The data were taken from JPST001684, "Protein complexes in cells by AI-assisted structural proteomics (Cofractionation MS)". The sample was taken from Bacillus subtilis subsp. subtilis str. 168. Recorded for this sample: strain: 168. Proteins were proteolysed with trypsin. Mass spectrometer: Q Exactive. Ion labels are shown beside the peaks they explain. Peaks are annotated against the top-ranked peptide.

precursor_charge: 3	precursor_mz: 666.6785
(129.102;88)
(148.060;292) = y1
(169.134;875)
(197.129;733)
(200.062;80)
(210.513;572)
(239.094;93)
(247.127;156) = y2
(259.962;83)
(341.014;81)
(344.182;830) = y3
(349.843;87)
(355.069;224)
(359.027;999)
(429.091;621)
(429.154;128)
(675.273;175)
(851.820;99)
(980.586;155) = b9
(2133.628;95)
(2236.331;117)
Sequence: KVKPVSNVQPTDDM(ox)VPVE
Match confidence: 0.60
Precursor neutral mass: 1997.014 Da